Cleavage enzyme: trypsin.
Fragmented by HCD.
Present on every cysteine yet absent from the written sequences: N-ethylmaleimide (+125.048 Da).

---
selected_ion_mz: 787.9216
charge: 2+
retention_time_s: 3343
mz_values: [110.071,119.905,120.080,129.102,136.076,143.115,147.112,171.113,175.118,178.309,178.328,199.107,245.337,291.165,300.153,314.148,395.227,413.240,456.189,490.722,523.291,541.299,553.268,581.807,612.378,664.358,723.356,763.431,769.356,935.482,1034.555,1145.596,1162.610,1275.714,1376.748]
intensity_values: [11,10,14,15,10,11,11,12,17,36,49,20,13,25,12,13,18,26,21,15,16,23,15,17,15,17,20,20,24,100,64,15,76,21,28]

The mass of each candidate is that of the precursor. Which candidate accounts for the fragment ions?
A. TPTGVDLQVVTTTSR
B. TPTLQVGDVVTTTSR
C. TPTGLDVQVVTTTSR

It's B: TPTLQVGDVVTTTSR. b and y ions matched to peaks: 7 for A, 13 for B and 7 for C.

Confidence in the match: firm
Peak assignments: 171.113 (a2), 175.118 (y1), 199.107 (b2), 300.153 (b3), 395.227 (b4-H2O), 413.240 (b4), 523.291 (b5-H2O), 541.299 (b5), 581.807 (y11²⁺), 664.358 (y6), 763.431 (y7), 935.482 (y9), 1034.555 (y10), 1145.596 (y11-NH3), 1162.610 (y11), 1275.714 (y12), 1376.748 (y13)